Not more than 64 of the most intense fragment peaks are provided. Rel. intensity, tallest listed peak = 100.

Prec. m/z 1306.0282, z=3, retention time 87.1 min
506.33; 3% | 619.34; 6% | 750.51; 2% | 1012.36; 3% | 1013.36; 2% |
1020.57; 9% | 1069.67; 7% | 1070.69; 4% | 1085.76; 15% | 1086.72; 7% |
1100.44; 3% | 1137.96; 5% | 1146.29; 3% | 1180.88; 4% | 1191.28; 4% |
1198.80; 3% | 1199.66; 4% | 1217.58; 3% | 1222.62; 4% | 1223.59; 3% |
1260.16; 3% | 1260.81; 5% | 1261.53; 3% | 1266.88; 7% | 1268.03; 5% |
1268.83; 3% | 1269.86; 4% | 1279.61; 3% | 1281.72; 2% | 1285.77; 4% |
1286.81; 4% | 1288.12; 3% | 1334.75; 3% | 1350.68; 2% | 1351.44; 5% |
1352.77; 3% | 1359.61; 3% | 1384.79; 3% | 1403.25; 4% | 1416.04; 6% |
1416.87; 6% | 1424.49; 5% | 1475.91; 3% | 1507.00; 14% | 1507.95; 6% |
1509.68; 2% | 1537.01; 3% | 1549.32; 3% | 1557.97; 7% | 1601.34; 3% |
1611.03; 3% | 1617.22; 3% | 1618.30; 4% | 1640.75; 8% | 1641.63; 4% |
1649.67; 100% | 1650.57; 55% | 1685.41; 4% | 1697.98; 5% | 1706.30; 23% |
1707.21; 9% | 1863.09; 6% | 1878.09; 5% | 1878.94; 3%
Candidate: NSFGVIPSTPLAIHTPLMPN(+0.98)QSIDVSLPLNTLGPVM(+15.99)K, probability 35%; else N(+0.98)SFGVIPSTPLAIHTPLMPNQSIDVSLPLNTLGPVM(+15.99)K, probability 25%; else NSFGVIPSTPLAIHTPLMPNQ(+0.98)SIDVSLPLNTLGPVM(+15.99)K, probability 20%
These differ only in where the modification sits.
Fragment annotation for the leading candidate: 750.51 [y14^2+] | 1020.57 [y19^2+] | 1085.76 [y10] | 1086.72 [y10 M+1] | 1191.28 [y22^2+] | 1198.80 [y11] | 1266.88 [b24^2+] | 1279.61 [b13-H2O] | 1285.77 [y12] | 1359.61 [b26^2+] | 1384.79 [y13] | 1507.00 [y28^2+] | 1557.97 [y29^2+] | 1601.34 [y30^2+] | 1649.67 [y31^2+] | 1685.41 [b32^2+] | 1706.30 [y32^2+]

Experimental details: Organism of origin: Mus musculus. Experimental condition: run type: fraction series; material: brain; extract: whole proteome, in-gel tryptic digest; fraction: 5. Protease used: trypsin. Fragmentation was carried out by CID, with LTQ Orbitrap as the instrument. Fragment tolerance: 0.5 m/z.